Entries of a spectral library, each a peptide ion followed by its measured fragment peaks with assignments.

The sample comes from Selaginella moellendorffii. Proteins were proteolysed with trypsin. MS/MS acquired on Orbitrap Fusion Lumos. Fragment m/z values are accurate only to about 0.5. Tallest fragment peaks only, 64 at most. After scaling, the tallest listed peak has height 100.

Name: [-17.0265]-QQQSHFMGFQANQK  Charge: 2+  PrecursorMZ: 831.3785
574.5[18] (b5-18)
592.4[39] (b5)
604.7[17] (y10^2+)
665.0[29]
665.8[37]
675.7[28]
711.7[20]
725.2[55]
730.6[21]
739.6[61] (b6)
740.5[19] (b6 M+1)
758.5[41] (b13^2+)
760.1[17]
770.7[20]
774.4[21]
781.6[19]
787.7[16]
792.5[72] (y7)
793.6[30] (y7 M+1)
795.0[17]
796.4[23]
797.7[18]
798.7[30]
799.8[19]
800.9[20]
804.3[27]
805.2[17]
806.1[17]
807.2[19]
809.5[32]
810.6[23]
811.7[28]
812.8[56]
813.7[92]
814.6[45]
815.6[36]
816.9[28]
817.6[25]
818.8[40]
819.8[44]
821.3[23]
822.4[100] (precursor-18^2+)
823.2[66]
858.2[17]
870.6[54] (b7)
887.7[22]
923.6[53] (y8)
924.6[19] (y8 M+1)
927.6[18] (b8)
958.8[20]
959.7[22]
982.7[91]
1070.7[59] (y9)
1071.8[30] (y9 M+1)
1074.6[31] (b9)
1075.7[19] (b9 M+1)
1121.8[36]
1122.8[23]
1202.7[46] (b10)
1203.8[20] (b10 M+1)
1250.9[21]
1273.9[33]
1387.9[18] (b12)
1517.1[18]
Assignment confidence: 0.99

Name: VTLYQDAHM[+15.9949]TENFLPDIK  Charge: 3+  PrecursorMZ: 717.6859
472.5[14]
585.5[11] (y5)
588.7[6] (b10^2+)
594.4[8]
644.4[7]
645.2[12]
651.4[19]
653.7[12] (b11^2+)
668.8[23]
669.7[9]
679.2[6]
680.3[11]
681.1[9]
682.6[11]
683.6[11]
684.7[7]
685.6[5]
687.6[5]
696.8[6]
699.1[5]
699.9[6]
700.6[8]
701.4[7]
702.3[11] (b6-18)
703.4[7]
705.8[21]
706.8[13]
708.7[13]
709.6[7]
732.6[7] (y6)
773.9[7] (y13^2+)
774.7[14]
775.7[6]
784.3[23] (b13^2+)
785.2[8]
820.9[7]
826.8[6]
829.8[13]
831.9[11]
832.8[6]
838.3[23] (y14^2+)
839.3[9]
840.8[22]
841.7[6]
846.7[21]
847.7[12]
864.6[7]
890.4[10]
895.8[6]
896.9[14]
897.7[8]
910.9[10]
911.8[7]
919.9[64] (y15^2+)
920.7[21]
938.1[8]
967.5[7]
968.4[8]
976.5[100] (y16^2+)
977.3[42]
978.5[6]
1027.0[19] (y17^2+)
1027.7[7]
1031.9[5]
Assignment confidence: 0.99

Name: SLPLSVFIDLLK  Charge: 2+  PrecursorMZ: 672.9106
401.3[2]
488.4[2] (y4)
516.3[4]
517.4[1]
556.3[2]
564.1[2] (y10-18^2+)
572.2[2]
573.1[100] (y10^2+)
574.0[3]
579.5[2] (b6-18)
587.4[3]
597.6[2] (b6)
601.6[1]
622.5[1]
654.5[3]
655.6[3]
657.6[1]
658.5[3]
659.5[1]
660.7[3]
661.4[4]
662.2[1]
663.3[2]
664.1[7] (precursor-18^2+)
740.6[2]
741.5[1]
748.6[4] (y6)
811.6[4]
812.6[3]
847.7[3] (y7)
878.4[1]
926.7[1]
927.7[2]
934.7[4] (y8)
935.7[1] (y8 M+1)
1047.8[1]
1144.9[9] (y10)
1146.0[4] (y10 M+1)
Assignment confidence: 0.99

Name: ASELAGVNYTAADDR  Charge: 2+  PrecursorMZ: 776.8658
358.2[8]
472.3[11] (b5)
476.4[10] (y4)
547.4[14] (y5)
548.5[10]
554.7[9]
600.6[8]
610.5[16] (b7-18)
612.6[10]
617.6[9]
628.5[26] (b7)
648.4[27] (y6)
649.4[9] (y6 M+1)
683.6[8]
689.0[9]
698.5[8]
701.6[9]
714.8[12]
720.3[11]
724.6[10] (b8-18)
733.8[9]
740.9[11]
741.8[11] (y14^2+)
742.6[11] (b8)
743.8[15]
744.9[20]
749.3[9]
750.1[21]
753.0[13]
754.4[11]
755.4[8]
756.4[18]
757.3[12]
758.7[92]
759.7[55]
760.6[11]
761.7[16]
762.6[9]
763.7[17]
765.1[42]
766.0[18]
766.8[25]
767.9[58] (precursor-18^2+)
768.6[21]
811.6[18] (y7)
812.6[9] (y7 M+1)
888.7[11]
907.9[9]
910.1[9]
925.6[80] (y8)
926.5[23] (y8 M+1)
978.4[24]
983.4[9]
1006.7[14] (b10)
1024.7[19] (y9)
1025.6[12] (y9 M+1)
1077.9[12] (b11)
1081.7[100] (y10)
1082.8[41] (y10 M+1)
1086.8[13]
1087.8[8]
1108.8[12]
1152.8[32] (y11)
1153.8[9] (y11 M+1)
Assignment confidence: 0.99